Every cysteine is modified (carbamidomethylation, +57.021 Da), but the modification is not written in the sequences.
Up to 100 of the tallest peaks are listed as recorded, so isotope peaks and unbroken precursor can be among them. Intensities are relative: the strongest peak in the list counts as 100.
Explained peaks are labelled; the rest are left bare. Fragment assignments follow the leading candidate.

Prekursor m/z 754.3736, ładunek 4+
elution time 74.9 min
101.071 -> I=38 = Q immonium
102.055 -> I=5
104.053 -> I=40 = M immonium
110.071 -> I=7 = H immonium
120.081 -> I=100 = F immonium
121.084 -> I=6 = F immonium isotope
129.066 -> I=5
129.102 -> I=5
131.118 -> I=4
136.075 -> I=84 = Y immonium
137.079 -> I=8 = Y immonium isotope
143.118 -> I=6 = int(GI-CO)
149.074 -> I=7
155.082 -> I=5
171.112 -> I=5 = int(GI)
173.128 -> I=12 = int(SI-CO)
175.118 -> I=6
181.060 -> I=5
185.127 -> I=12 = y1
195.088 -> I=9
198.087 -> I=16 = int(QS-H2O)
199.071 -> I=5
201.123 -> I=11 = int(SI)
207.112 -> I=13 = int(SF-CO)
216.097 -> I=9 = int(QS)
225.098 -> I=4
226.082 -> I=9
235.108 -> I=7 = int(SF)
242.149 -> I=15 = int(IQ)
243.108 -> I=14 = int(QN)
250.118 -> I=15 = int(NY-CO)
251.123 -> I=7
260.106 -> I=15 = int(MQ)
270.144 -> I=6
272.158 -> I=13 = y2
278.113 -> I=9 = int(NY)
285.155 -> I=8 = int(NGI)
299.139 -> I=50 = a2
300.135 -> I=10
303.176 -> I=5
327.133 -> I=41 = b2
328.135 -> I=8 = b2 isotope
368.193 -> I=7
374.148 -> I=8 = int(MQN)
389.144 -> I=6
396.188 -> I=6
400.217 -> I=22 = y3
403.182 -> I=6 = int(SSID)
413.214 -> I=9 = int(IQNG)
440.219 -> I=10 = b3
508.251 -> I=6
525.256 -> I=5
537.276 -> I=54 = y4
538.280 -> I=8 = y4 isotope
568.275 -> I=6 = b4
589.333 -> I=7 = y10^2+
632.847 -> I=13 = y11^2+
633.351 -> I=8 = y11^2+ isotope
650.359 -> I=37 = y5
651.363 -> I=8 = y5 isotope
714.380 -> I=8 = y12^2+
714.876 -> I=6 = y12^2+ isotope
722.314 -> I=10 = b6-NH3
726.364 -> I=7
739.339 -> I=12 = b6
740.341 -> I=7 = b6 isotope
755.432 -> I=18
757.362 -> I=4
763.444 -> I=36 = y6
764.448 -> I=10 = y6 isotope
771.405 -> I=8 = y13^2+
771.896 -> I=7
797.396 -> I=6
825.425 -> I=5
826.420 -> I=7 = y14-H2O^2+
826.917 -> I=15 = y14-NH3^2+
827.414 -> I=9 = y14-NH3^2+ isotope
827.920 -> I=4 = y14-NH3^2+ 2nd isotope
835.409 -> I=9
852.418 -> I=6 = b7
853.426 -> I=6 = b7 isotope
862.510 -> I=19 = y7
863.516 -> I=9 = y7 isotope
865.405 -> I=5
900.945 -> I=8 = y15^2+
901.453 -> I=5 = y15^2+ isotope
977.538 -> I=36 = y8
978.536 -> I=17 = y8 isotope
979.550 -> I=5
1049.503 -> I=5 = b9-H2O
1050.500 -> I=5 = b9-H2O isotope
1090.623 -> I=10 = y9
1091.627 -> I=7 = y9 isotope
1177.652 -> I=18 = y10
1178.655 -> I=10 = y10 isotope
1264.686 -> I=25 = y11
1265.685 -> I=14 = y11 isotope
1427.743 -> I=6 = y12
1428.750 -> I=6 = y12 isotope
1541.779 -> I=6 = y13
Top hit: YYIQNGIQSFMQNYSSIDVLLHQSR[+10.0083] (almost certain)
Mods: a heavy SILAC label on R25; Formula: C128[13C]6H202N32[15N]4O41S; Theoretical neutral mass: 3013.4632 Da; Error: +0.7 ppm; Intensity explained: 85%; Bond coverage: 19 of 24; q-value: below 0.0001; Neutral mass: 3013.465 Da

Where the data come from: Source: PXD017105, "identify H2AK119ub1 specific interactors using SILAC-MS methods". Source organism: Homo sapiens. Sample details: strain: HEK293T; material: nuclear extract pull-down; extract: mononucleosome pull-down, in-gel digest; bait: H2AK119ub1 mononucleosome and unmodified H2A mononucleosome mixed. Proteolysis: trypsin. Fragmentation by HCD; spectra measured on Q Exactive.